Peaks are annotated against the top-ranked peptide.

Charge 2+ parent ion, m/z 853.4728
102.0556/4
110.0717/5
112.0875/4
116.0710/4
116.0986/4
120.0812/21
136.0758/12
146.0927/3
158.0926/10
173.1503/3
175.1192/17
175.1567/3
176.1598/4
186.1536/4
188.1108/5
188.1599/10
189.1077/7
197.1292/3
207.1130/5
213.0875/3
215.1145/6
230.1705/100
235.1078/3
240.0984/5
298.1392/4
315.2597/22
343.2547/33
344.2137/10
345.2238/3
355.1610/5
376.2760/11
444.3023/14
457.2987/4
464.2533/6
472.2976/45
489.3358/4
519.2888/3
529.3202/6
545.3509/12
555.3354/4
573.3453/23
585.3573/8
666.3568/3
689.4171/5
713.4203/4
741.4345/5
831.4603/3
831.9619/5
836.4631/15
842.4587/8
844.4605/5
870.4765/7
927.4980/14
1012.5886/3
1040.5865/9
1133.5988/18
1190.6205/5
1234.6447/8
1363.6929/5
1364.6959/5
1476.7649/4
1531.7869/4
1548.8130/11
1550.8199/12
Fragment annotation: 175.12 is y1, 345.22 is y3, 519.29 is y5, 666.36 is y6, 836.46 is y8, 1133.60 is y11, 1234.64 is y12, 1363.69 is y13, 343.25 is b1, 472.30 is b2, 573.35 is b3, 741.43 is b5, 870.48 is b6, 927.50 is b7, 1040.59 is b8, 158.09 is y1-NH3, 215.11 is y2-NH3, 555.34 is b3-H2O, 315.26 is a1, 444.30 is a2, 545.35 is a3, 1012.59 is a8, 844.46 is precursor-H2O++, 207.11 is int(FS-CO), 235.11 is int(FS), 298.14 is int(PAE), 355.16 is int(PAEG), 102.06 is immonium E, 112.09 is immonium R-NH3, 120.08 is immonium F, 230.17 is tag ion, 1364.70 is y13 13C
Match: (tmt)-LETPAEGLFSSLGR
Match probability: 99%
Alternative assignments: none in contention
Modifications: a TMT 6/10/11-plex tag on the N-terminus
Formula: C73[13C]4H125N18[15N]O24
Calculated mass: 1704.9249 Da
Intensity explained: 70%
Bond coverage: 10 of 13
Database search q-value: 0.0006
Stretches of unproven order: P4-A5, L12-G13

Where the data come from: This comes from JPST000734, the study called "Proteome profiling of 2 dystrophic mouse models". The analysed material came from Mus musculus. Sample conditions: strain: C57BL/6 background; material: tibialis anterior muscle; health: mixed: healthy and Duchenne muscular dystrophy models; time: 80 weeks of age; multiplexed genotypes: wild type, mdx, mdx52 (3 mice each); fraction: IEF fraction 46. The digesting enzyme was trypsin. MS/MS on Q Exactive, fragmentation by HCD.